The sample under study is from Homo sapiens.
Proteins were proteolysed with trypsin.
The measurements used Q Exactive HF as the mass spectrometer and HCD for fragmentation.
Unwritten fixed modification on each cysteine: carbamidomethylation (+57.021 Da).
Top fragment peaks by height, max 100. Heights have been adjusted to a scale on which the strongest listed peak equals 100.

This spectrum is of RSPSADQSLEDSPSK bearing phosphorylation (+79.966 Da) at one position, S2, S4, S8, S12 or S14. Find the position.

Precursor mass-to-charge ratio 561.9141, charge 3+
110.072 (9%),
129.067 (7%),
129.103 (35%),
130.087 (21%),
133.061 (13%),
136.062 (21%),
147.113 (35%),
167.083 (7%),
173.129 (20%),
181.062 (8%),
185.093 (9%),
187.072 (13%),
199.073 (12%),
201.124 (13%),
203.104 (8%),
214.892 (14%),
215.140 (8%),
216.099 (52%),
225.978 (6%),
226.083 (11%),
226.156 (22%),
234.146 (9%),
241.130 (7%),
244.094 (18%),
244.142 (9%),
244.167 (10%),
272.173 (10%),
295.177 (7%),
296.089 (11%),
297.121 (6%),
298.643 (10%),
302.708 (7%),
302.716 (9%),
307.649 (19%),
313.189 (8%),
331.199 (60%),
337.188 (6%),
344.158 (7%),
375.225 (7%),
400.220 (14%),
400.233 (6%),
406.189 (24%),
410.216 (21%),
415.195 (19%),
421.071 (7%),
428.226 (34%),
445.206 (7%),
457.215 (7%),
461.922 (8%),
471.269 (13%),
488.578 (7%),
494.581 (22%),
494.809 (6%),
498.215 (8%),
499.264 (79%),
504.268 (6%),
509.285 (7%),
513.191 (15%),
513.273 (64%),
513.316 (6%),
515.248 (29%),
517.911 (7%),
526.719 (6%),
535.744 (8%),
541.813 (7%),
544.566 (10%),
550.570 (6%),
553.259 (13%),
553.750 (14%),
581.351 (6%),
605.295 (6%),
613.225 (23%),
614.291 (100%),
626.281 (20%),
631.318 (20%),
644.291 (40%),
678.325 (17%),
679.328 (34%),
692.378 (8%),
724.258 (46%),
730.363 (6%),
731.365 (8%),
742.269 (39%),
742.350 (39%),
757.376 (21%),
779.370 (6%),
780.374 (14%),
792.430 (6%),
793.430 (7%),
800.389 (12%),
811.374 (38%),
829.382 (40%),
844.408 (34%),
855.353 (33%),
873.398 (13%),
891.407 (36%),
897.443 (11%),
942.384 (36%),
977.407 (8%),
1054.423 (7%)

Localization to S12 is in line with y2 at 234.146 and y3 at 331.199; localization to S14 is not. On the basis of y6 at 742.269, b8 at 829.382 and y7 at 855.353, the site that fits is S12, not S8. S12, not S4, is consistent with b5 at 499.264, b6 at 614.291 and b8 at 829.382. site: S12 | peptide: RSPSADQSLEDS[Phospho]PSK.

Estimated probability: 0.99
Identified fragments: y1 147.113; y2 234.146; y3 331.199; y5 613.225; y6 742.269; y7 855.353; y8 942.384; b2 244.142; b4 428.226; b5 499.264; b6 614.291; b6^2 307.649; b7 742.350; b8 829.382; b8^2 415.195; y1-H2O 129.103; y1-NH3 130.087; y3-H2O 313.189; y4-H3PO4 400.220; y5-H3PO4 515.248; y6-H3PO4 644.291; y6-H2O 724.258; y7-H3PO4 757.376; y8-H3PO4 844.408; y9-H2O^2 526.719; b4-H2O 410.216; b5-H2O^2 241.130; b6-H2O^2 298.643; b8-H2O 811.374; b8-H2O^2 406.189; a4 400.233; a5 471.269; int(SP-H2O) 167.083; int(SL-CO) 173.129; int(SP) 185.093; int(AD) 187.072; int(SL) 201.124; int(QS) 216.099; int(DQ) 244.094